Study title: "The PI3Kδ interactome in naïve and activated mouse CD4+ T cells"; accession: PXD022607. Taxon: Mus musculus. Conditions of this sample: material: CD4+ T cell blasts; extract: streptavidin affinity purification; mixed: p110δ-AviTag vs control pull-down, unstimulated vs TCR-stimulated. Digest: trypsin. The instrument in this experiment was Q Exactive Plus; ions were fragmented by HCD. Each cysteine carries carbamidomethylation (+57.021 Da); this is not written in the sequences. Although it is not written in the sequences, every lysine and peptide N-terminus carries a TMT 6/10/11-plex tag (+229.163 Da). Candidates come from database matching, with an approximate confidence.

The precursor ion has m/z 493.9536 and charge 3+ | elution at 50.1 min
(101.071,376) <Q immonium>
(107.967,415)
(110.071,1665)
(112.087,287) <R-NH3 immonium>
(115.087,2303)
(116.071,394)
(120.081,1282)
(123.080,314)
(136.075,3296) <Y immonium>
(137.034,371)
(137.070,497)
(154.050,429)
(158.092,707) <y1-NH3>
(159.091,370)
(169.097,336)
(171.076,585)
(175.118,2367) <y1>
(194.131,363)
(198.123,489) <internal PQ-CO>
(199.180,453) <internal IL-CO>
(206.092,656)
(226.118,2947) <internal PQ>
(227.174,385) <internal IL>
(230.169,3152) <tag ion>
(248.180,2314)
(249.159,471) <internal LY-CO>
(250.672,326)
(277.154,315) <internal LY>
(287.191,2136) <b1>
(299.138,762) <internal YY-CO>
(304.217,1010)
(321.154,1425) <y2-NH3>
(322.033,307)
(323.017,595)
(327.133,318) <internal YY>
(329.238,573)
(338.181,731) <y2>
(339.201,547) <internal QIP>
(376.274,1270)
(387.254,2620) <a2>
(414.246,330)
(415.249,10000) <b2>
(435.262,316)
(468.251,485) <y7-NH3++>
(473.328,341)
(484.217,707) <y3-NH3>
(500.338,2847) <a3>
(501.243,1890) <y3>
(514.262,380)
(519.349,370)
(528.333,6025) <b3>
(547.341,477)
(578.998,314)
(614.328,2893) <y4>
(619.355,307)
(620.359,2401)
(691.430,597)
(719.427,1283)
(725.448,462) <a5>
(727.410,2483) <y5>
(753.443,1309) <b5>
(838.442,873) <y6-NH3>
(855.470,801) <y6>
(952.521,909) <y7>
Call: GQIPQILYYR
Certainty: 99%
Theoretical neutral mass: 1478.8448 Da; Error: -4.0 ppm; Share of listed intensity explained: 70%; Cleavages seen: 9 of 9; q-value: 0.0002; Organism: Mus musculus; Observed mass: 1478.839 Da; Stretches of unproven order: none